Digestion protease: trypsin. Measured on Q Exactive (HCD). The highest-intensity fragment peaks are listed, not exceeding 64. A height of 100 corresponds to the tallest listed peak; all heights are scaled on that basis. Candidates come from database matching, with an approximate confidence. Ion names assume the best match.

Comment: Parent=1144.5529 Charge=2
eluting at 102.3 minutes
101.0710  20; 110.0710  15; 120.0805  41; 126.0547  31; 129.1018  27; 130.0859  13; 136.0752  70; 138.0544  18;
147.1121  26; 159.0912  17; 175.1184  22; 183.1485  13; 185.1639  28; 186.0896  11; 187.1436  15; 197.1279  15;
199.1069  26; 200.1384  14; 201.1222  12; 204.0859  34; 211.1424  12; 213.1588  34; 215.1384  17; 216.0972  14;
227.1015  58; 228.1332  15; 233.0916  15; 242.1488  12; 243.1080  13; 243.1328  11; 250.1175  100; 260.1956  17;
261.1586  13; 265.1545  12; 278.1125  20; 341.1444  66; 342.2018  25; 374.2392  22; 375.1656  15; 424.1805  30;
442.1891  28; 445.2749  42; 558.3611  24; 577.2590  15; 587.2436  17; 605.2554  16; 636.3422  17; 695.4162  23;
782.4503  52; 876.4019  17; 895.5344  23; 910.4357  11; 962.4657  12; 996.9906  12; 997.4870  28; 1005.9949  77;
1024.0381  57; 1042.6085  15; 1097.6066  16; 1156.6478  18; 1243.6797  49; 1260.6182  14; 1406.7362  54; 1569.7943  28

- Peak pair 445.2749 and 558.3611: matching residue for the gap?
  The gap comes to 113.0862. The residue that fits is leucine or isoleucine (L/I), residue mass 113.0841.

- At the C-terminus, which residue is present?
  K, that is, lysine.

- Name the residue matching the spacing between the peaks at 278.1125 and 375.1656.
  Subtraction gives 97.0531, which matches the residue mass of proline (P) (97.0528).

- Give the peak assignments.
  y1: 147.1121
y2: 260.1956
y3: 374.2392
y4: 445.2749
y5: 558.3611
y6: 695.4162
y7: 782.4503
y8: 895.5344
y9: 1042.6085
y10: 1156.6478
y11: 1243.6797
y12: 1406.7362
y13: 1569.7943
y17++: 1005.9949
b2: 278.1125
b3: 375.1656
y1-H2O: 129.1018
y1-NH3: 130.0859
y17-H2O++: 996.9906
y17-NH3++: 997.4870
a2: 250.1175
int(PE-CO): 199.1069
int(NI-CO): 200.1384
int(IS): 201.1222
int(NT): 216.0972
int(PE): 227.1015
int(NI): 228.1332
int(FI): 261.1586
int(PEN): 341.1444
int(PENT): 442.1891
int(PENTY): 605.2554
Imm-H: 110.0710
Imm-F: 120.0805
Imm-Y: 136.0752

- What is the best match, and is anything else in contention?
  NYPENTYYSNFISHLANIK [95%]

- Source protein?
  Carbonic anhydrase 6 (CA6, P23280, Homo sapiens), residues 170 to 188.

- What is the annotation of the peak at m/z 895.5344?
  Peak m/z 895.5344 -> y8: the last 8 residues (ISHLANIK), charge 1+.